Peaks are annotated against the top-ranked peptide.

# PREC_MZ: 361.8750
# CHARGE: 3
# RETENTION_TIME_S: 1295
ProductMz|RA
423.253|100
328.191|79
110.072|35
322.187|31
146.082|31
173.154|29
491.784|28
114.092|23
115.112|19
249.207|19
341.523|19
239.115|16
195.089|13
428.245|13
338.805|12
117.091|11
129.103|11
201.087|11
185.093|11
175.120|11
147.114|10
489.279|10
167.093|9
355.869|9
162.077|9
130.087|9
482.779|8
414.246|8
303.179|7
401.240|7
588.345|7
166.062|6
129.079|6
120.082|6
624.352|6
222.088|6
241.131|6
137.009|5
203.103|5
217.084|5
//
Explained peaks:
  110.072 immonium H
  175.120 y1
  239.115 b2
  303.179 y2
  328.191 y8^3+
  355.869 precursor-18^3+
  414.246 y7-18^2+
  423.253 y7^2+
  482.779 y8-18^2+
  489.279 y4
  491.784 y8^2+
  588.345 y5
Putative IDs:
- THTRVSVQR, 0.99
Modifications: none | Mass error: +8.0 ppm | Intensity explained: 48% | Bond coverage: 6 of 8 | Organism: Homo sapiens | Residues whose order the peaks leave open: T3-R4, S6-V7

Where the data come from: This one is from Homo sapiens. The digest was prepared with trypsin. Fragmentation was carried out by HCD.